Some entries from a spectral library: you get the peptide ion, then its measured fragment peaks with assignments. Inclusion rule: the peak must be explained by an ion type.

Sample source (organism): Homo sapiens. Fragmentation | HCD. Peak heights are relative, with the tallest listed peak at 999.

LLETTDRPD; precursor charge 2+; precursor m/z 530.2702
199.1805	705	a2+
213.0867	18	y2-H2O+
215.1388	56	internal-LE-CO
227.1754	269	b2+
231.0977	83	y2+
243.1342	49	internal-LE
302.1396	15	y5++
356.2158	19	b3+
373.1829	11	internal-TDR
387.1981	135	y3+
474.2307	34	internal-TTDR
502.2269	103	y4+
585.2622	52	y5-H2O+
603.2726	242	y5+
704.3214	535	y6+
815.3528	304	y7-H2O+
833.3630	999	y7+
928.4310	33	y8-H2O+
946.4479	157	y8+
Reliability: 0.99

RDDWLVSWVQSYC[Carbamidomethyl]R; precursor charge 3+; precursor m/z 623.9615
136.0759	45	immonium Y
159.0917	697	immonium W
175.1191	124	y1+
228.1332	31	internal-VQ
246.1236	107	internal-SW-CO
274.1188	186	internal-SW
318.1226	102	y2-NH3+
335.1498	81	y2+
348.1498	84	y5-H2O++
387.1616	223	b3+
498.2090	149	y3+
573.2386	198	b4+
585.2444	522	y4+
686.3248	588	b5+
695.2936	102	y5-H2O+
696.2805	209	y5-NH3+
713.3022	999	y5+
757.3965	146	a6+
785.3958	388	b6+
812.3706	516	y6+
844.4299	44	a7+
854.4124	345	b7-H2O+
872.4238	414	b7+
998.4561	152	y7+
1030.5126	159	a8+
1058.5034	330	b8+
1085.4808	304	y8+
1157.5780	101	b9+
Reliability: 0.99

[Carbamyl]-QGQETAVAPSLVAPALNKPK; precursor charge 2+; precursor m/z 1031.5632
147.1117	23	y1+
172.0710	149	b1+
186.0864	64	internal-GQ
212.0657	50	b2-NH3+
229.0922	63	b2+
244.1643	49	y2+
315.1284	73	internal-GQE
340.1241	130	b3-NH3+
357.1497	103	b3+
416.1757	59	internal-GQET
486.1920	253	b4+
486.3007	22	y4+
524.3174	87	internal-PALNK
569.2291	317	b5-H2O+
587.2325	89	b5+
617.8738	31	y12++
640.2655	793	b6-H2O+
658.2761	215	b6+
740.3186	66	b7-NH3+
757.3461	187	b7+
767.4771	281	y7+
828.3835	60	b8+
838.5125	219	y8+
937.5729	86	y9+
946.0292	49	y19++
1050.6572	23	y10+
1234.7473	999	y12+
1305.7853	564	y13+
1404.8488	195	y14+
1475.8857	115	y15+
1576.9304	53	y16+
Reliability: 0.99